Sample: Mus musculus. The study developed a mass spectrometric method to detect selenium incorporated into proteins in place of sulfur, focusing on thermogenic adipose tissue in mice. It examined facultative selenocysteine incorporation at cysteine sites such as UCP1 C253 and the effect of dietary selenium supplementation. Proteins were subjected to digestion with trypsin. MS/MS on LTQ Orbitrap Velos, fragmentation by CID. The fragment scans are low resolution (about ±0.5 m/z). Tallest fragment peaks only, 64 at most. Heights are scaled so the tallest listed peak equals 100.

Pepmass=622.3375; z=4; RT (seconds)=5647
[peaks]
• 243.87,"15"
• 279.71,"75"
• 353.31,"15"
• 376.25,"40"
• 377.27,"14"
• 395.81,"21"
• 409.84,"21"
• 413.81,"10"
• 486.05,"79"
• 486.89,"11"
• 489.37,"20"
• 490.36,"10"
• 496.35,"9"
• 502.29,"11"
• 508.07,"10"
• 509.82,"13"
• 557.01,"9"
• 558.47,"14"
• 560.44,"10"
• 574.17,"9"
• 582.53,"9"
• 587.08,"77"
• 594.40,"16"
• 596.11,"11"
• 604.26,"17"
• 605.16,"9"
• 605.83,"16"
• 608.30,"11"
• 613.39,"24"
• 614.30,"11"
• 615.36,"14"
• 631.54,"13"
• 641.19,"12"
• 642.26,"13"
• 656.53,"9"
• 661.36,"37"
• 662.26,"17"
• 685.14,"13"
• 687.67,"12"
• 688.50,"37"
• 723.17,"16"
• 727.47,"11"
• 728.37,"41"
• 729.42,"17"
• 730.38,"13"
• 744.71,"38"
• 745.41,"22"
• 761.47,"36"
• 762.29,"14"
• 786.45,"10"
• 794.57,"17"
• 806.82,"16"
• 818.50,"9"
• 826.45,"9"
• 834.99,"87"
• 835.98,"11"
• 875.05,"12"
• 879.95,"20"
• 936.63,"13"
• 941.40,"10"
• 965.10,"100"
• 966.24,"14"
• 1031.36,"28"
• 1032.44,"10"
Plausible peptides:
1. [+229.1629]-RGDFIPGLRVDGMDILC[+125.0477]VR 99%
Molecular formula: C106[13C]4H181N30[15N]O30S2; Mass error: +2.9 ppm; Matched intensity: 47%; From protein: Pyruvate dehydrogenase E1 component subunit alpha, somatic form, mitochondrial (Pdha1, P35486); Species: Mus musculus; Measured neutral mass: 2485.321 Da; Stretches of unproven order: R1-D3, G7-D11, G12-D14, C17-R19
Peak labels:
| m/z | ion |
|---|---|
| 279.71 | b3++ |
| 353.31 | b4++ |
| 409.84 | b5++ |
| 486.05 | b11+++ |
| 502.29 | y3 |
| 558.47 | b3 |
| 587.08 | b14+++ |
| 615.36 | y4 |
| 728.37 | y5 |
| 729.42 | y5 M+1 |
| 786.45 | y13++ |
| 818.50 | b5 |
| 834.99 | y14++ |
| 879.95 | b14++ |
| 936.63 | b15++ |
| 965.10 | y16++ |
| 1031.36 | y8 |
| 1032.44 | y8 M+1 |